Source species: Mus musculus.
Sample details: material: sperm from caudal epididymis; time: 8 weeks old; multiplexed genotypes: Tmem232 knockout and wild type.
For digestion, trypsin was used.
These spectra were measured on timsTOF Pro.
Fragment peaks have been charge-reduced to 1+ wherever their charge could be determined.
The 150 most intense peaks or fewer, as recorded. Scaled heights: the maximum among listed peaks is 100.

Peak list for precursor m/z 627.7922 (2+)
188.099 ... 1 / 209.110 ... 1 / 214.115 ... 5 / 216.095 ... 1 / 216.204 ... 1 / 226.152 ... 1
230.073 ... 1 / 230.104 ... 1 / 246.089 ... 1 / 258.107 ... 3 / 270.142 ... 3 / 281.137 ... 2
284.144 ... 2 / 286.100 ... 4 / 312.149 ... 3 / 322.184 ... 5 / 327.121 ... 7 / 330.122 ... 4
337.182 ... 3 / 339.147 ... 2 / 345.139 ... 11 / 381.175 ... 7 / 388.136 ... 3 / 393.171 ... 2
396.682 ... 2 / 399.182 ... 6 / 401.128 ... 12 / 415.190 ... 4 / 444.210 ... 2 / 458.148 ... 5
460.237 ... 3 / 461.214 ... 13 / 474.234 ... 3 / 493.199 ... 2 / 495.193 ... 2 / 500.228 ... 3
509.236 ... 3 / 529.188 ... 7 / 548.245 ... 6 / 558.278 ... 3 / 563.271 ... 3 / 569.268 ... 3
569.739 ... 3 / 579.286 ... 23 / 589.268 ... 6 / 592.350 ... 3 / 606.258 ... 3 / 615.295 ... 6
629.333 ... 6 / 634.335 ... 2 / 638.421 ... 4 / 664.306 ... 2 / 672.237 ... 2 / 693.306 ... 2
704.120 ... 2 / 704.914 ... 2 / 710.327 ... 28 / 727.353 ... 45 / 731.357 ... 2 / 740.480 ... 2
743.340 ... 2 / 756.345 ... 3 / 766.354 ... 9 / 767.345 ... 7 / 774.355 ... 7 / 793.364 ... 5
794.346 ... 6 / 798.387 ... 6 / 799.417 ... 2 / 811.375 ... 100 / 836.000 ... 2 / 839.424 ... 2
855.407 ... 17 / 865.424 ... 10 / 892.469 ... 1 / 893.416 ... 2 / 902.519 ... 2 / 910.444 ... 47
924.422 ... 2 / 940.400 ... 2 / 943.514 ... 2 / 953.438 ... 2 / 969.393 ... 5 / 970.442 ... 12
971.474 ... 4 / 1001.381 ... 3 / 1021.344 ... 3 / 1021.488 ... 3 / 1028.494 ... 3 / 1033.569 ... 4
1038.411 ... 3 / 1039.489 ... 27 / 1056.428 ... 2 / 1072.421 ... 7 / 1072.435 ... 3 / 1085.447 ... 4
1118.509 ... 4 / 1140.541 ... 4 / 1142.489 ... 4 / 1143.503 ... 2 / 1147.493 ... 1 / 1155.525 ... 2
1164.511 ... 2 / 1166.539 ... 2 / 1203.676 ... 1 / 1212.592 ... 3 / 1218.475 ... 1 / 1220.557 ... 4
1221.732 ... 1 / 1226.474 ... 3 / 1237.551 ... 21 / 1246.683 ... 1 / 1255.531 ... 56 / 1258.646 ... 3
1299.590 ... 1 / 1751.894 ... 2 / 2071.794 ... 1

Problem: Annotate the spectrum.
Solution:
ion	m/z
y(6)	811.38
y(7)	910.44
y(5)	710.33
y(8)	1039.49
y(4)	579.29
b(3)	345.14
y(6)-NH3	794.35
y(6)-H2O	793.36
y(2)	322.18
y(8)-H2O	1021.49
y(7)-NH3	893.42
b(4)	444.21
y(5)-NH3	693.31
b(2)	216.10
a(2)	188.10

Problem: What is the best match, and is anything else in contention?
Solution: TNEVTMQEFR 99%

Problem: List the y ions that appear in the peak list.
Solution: y2, y4, y5, y6, y7 and y8.

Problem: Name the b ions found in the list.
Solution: b2, b3 and b4.

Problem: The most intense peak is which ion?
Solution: That peak, m/z 811.375, is y(6): the last 6 residues (TMQEFR), charge 1+.